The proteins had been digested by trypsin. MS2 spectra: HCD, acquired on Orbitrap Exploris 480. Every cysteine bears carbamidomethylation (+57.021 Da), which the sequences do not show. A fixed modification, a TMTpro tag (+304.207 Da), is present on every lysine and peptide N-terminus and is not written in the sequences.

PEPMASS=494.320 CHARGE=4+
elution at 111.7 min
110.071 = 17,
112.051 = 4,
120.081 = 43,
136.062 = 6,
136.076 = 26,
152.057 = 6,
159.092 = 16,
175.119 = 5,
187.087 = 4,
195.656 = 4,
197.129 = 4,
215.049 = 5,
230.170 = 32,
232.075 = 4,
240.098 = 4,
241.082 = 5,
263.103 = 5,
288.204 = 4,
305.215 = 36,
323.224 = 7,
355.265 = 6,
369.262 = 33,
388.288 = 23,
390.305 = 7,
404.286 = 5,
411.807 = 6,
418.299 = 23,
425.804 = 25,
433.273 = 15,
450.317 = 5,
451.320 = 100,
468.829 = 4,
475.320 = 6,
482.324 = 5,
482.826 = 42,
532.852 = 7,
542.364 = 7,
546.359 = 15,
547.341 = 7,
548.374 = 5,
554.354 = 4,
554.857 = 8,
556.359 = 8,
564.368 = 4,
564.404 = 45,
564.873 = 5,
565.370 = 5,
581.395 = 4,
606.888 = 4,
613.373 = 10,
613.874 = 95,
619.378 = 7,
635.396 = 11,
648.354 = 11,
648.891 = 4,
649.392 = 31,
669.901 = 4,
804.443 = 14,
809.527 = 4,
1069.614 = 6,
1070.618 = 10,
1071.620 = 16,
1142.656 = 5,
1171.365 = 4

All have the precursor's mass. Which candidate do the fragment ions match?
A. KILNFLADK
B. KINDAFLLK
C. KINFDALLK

C, KINFDALLK.

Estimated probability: 99%
Interpreted peaks: 451.32: y1, 564.40: y2, 619.38: y8(2+), 369.26: b1(2+), 425.80: b2(2+), 482.83: b3(2+), 556.36: b4(2+), 613.87: b5(2+), 649.39: b6(2+), 263.10: internal-FD, 120.08: imm. F, 305.22: whole tag